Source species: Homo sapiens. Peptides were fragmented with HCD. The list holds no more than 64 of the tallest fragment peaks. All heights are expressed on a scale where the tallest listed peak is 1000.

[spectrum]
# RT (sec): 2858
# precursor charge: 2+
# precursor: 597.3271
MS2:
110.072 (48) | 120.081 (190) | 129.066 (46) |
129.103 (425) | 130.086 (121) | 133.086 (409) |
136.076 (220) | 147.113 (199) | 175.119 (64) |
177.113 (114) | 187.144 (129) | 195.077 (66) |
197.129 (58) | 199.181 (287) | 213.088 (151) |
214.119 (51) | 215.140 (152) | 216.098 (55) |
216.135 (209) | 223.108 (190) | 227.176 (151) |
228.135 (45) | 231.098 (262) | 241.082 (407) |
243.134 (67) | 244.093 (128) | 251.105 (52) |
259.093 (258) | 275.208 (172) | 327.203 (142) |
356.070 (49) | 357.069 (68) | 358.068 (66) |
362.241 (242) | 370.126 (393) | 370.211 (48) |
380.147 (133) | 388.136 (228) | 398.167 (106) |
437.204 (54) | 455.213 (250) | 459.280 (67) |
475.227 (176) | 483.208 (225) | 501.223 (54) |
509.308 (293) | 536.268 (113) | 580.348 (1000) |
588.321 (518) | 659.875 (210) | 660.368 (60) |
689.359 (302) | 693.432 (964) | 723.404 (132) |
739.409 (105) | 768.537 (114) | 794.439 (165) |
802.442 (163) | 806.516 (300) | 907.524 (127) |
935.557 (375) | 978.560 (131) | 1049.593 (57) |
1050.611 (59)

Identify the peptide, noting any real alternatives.
EEEIIAFSKK (confident, 99%)

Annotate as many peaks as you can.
[(147.113, "y1 +K"), (275.208, "y2 +K"), (362.241, "y3 +S"), (509.308, "y4 +F"), (580.348, "y5 +A"), (693.432, "y6 +I"), (806.516, "y7 +I"), (935.557, "y8 +E"), (259.093, "b2 +EE"), (388.136, "b3 +E"), (501.223, "b4 +I"), (129.103, "y1-H2O"), (130.086, "y1-NH3"), (459.280, "y8-H2O++"), (241.082, "b2-H2O"), (370.126, "b3-H2O"), (483.208, "b4-H2O"), (231.098, "a2"), (588.321, "precursor-H2O++"), (199.181, "int. II-CO"), (215.140, "int. EI-CO"), (216.135, "int. SK"), (227.176, "int. II"), (243.134, "int. EI"), (120.081, "immonium F")]

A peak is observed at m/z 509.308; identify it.
Assignment for m/z 509.308: y4, i.e. the last 4 residues (FSKK), charge 1+.

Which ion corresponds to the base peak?
That's y5 at m/z 580.348, in other words the last 5 residues (AFSKK), charge 1+.

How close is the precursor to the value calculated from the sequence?
Against the calculated m/z of 597.3243, the error is +4.8 ppm.

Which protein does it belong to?
Septin-10 (SEPTIN10, Q9P0V9), residues 414 to 423.